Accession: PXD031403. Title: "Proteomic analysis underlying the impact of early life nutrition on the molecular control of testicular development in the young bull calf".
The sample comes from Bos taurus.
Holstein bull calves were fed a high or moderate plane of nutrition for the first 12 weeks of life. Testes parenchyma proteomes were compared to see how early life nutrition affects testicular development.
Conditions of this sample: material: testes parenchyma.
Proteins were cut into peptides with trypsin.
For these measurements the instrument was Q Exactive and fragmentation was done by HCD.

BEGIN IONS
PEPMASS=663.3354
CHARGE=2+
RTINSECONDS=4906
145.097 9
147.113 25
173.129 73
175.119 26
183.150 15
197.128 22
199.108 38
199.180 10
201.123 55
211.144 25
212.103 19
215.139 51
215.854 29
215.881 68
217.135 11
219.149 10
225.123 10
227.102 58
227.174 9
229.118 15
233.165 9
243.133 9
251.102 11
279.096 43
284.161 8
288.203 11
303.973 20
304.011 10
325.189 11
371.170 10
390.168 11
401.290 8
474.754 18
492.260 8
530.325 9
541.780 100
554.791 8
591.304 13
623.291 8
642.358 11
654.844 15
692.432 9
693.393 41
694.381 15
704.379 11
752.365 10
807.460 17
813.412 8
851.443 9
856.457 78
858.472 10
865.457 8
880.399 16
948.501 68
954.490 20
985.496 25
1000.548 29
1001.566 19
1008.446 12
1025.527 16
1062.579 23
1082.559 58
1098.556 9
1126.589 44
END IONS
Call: YDVPFITDEVK
Certainty: good, 90%
PTMs: none
Chemical formula: C62H92N12O20
Precursor mass error: +0.9 ppm
Intensity explained: 13%
Bonds covered: 6 of 10
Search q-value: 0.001
Precursor neutral mass: 1324.656 Da
Stretches of unproven order: Y1-D2, T7-V10
What each peak is: 147.11 (y1), 591.30 (y5), 704.38 (y6), 851.44 (y7), 948.50 (y8), 474.75 (y8++), 279.10 (b2), 251.10 (a2)
Probably co-isolated: TVTAM(+15.99)DVVYALK/2 at m/z 663.85, with 201.12 (b2), 692.43 (y6), 807.46 (y7), 954.49 (y8), 1025.53 (y9)